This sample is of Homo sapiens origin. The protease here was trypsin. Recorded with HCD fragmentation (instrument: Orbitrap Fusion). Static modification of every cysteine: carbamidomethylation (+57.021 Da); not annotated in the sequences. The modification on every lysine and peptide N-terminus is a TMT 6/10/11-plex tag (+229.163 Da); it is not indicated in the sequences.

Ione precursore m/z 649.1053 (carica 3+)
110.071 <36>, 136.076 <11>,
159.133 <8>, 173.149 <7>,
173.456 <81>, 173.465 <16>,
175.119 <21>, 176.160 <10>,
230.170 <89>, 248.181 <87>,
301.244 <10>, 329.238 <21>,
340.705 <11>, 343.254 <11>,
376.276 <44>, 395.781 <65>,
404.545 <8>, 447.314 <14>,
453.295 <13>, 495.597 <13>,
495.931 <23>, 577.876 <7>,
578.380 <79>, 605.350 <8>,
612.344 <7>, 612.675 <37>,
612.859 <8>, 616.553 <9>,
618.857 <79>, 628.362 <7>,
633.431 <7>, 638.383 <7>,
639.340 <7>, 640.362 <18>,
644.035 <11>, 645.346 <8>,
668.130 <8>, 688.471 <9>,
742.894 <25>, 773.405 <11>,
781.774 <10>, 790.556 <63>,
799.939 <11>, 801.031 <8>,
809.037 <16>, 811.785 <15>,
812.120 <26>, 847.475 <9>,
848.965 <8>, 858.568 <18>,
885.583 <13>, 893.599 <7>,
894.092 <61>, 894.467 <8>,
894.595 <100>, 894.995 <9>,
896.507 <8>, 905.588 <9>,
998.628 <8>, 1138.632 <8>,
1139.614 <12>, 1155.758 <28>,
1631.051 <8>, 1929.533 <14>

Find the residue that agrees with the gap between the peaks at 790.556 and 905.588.
The gap amounts to 115.032; the matching residue is asparagine (N) with deamidation at residue mass 115.027.

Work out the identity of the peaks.
y1 at 376.276, y3 at 790.556, y3^2+ at 395.781, y4 at 905.588, y4^2+ at 453.295, y6^2+ at 688.471, y8^2+ at 809.037, b1 at 329.238, b6 at 1155.758, b6^2+ at 578.380, a1 at 301.244, tag ion at 230.170

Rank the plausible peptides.
VQLIKN[Deamidated]GKK
Confidence: very likely
Not ruled out: none

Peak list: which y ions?
y1, y3, y4, y6 and y8.